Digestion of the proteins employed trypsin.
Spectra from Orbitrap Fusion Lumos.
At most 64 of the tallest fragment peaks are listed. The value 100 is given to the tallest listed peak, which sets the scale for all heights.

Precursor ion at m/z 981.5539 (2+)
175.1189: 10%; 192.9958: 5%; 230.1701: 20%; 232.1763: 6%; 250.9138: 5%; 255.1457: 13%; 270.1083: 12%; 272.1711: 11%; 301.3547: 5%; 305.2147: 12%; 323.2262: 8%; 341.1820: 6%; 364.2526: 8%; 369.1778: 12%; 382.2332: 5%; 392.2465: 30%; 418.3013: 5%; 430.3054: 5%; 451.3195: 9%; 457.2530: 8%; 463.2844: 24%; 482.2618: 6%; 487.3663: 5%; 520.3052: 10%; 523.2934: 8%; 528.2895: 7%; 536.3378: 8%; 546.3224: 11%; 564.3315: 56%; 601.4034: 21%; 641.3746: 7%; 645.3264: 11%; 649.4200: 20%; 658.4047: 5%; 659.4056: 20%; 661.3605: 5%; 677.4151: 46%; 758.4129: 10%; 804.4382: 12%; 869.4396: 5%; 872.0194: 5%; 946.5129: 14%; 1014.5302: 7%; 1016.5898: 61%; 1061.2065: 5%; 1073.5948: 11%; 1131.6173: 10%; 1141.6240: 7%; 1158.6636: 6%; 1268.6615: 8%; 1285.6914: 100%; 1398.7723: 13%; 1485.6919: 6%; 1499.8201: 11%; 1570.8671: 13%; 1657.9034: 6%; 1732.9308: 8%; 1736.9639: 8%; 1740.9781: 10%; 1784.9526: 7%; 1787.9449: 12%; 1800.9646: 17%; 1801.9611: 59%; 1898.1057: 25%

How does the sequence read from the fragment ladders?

For the precursor at m/z 981.5539 in charge state 2+, the neutral mass is 1961.093 Da.

y series, reading in from the C-terminus, initial value water plus a proton (19.018):
y1 175.1189: +156.1011 = R
y2 272.1711: +97.0522 = P
y4 457.2530: +185.0819 = tentatively A + N, or G + Q, order unknown
y5 528.2895: +71.0365 = A
y6 641.3746: +113.0851 = L/I
y7 804.4382: +163.0636 = Y
y9 1016.5898: +212.1516 = tentatively L/I + V, order unknown
y10 1131.6173: +115.0275 = D
y12 1285.6914: +154.0741 = tentatively G + P, order unknown
y13 1398.7723: +113.0809 = L/I
y14 1499.8201: +101.0478 = T
y15 1570.8671: +71.0470 = A
From the end of the y ladder to the whole peptide (MH+): 391.23 = S with the terminal +304.21

b ladder (N-terminus first), start = proton (1.007):
b1 392.2465: +391.2392 = S with the terminal +304.21
b2 463.2844: +71.0379 = A
b3 564.3315: +101.0471 = T
b4 677.4151: +113.0836 = L/I
b? 946.5129: +269.0978 = a stretch of undetermined residues
b? 1158.6636: +212.1507 = tentatively L/I + V, order unknown

Together the steps give (tmtpro)-SATL[154.0741 Da]D[212.1507 Da]YLA[185.0819 Da]PR, with each open stretch written as its mass. L = Leu or Ile.

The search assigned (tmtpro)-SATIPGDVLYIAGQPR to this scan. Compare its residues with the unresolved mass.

PG weighs 154.074, for the gap of 154.0741.
VL weighs 212.152, for the gap of 212.1507.
GQ weighs 185.080, for the gap of 185.0819.
The peptide's calculated mass is 1961.091 Da.

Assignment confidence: near certain, 99%
Matched peaks:
1285.6914: y12
1016.5898: y9
564.3315: b3
677.4151: b4
392.2465: b1
463.2844: b2
649.4200: a4
659.4056: b4-H2O
946.5129: b7
1570.8671: y15
1398.7723: y13
255.1457: y2-NH3
369.1778: internal-PGDV
270.1083: internal-PGD
305.2147: whole tag
804.4382: y7
546.3224: b3-H2O
645.3264: internal-PGDVLY
1499.8201: y14
272.1711: y2
175.1189: y1
1131.6173: y10
536.3378: a3
457.2530: y4
1268.6615: y12-NH3
364.2526: a1
528.2895: y5
641.3746: y6
482.2618: internal-PGDVL
1158.6636: b9